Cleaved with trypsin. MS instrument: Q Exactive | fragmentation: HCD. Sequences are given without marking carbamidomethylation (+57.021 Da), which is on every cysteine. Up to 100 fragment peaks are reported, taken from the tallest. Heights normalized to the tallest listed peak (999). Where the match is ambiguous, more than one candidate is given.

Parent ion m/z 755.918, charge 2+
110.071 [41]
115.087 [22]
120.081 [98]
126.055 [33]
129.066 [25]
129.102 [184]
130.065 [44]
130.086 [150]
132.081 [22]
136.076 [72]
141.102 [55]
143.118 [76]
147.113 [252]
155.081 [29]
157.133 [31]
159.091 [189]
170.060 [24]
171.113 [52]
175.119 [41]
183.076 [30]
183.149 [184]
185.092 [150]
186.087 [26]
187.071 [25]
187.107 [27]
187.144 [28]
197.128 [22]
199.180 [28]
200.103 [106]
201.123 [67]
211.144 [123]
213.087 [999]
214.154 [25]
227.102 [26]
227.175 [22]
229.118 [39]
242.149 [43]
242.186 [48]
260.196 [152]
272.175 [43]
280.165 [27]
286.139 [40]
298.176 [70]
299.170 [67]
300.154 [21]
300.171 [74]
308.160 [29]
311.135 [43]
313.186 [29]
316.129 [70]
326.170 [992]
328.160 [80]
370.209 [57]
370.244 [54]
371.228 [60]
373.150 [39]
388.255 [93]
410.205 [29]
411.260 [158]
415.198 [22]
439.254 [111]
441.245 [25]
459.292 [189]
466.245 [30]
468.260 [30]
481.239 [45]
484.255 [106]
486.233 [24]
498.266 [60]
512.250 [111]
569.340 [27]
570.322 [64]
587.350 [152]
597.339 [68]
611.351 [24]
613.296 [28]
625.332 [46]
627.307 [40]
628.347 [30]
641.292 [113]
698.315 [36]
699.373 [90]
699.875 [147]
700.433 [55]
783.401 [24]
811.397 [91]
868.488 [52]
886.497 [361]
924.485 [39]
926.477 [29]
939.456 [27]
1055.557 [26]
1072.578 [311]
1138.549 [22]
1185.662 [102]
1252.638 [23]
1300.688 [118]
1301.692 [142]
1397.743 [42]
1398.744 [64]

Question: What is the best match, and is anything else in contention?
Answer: IPDLWEGIQAQIK
How sure: very high, 99%

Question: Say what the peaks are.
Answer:
- 147.113: y1
- 260.196: y2
- 388.255: y3
- 459.292: y4
- 587.350: y5
- 700.433: y6
- 886.497: y8
- 1072.578: y9
- 1185.662: y10
- 1300.688: y11
- 1397.743: y12
- 699.373: y12++
- 211.144: b2
- 326.170: b3
- 439.254: b4
- 625.332: b5
- 811.397: b7
- 924.485: b8
- 129.102: y1-H2O
- 130.086: y1-NH3
- 242.186: y2-H2O
- 370.244: y3-H2O
- 371.228: y3-NH3
- 570.322: y5-NH3
- 868.488: y8-H2O
- 1055.557: y9-NH3
- 308.160: b3-H2O
- 183.149: a2
- 298.176: a3
- 411.260: a4
- 597.339: a5
- 783.401: a7
- 143.118: internal GI-CO
- 171.113: internal GI
- 185.092: internal PD-CO
- 187.071: internal EG
- 200.103: internal QA
- 201.123: internal DL-CO
- 213.087: internal PD
- 214.154: internal IQ-CO
- 229.118: internal DL
- 242.149: internal IQ
- 272.175: internal LW-CO
- 299.170: internal GIQ
- 300.154: internal EGI
- 300.171: internal LW
- 313.186: internal IQA
- 316.129: internal WE
- 328.160: internal QAQ
- 370.209: internal GIQA
- 373.150: internal WEG
- 415.198: internal DLW
- 441.245: internal IQAQ
- 486.233: internal LWEG
- 512.250: internal PDLW
- 641.292: internal PDLWE
- 698.315: internal PDLWEG
- 159.091: immonium W
- 699.875: y12++ 13C
- 1301.692: y11 13C
- 1398.744: y12 13C

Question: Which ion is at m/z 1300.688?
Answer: The peak at m/z 1300.688 comes from y11, that is, the last 11 residues (DLWEGIQAQIK), charge 1+.

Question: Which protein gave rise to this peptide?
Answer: Cell division protein FtsZ (ftsZ, B5Y8D3, Coprothermobacter proteolyticus), residues 5 to 17.

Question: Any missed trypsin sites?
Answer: No site was missed.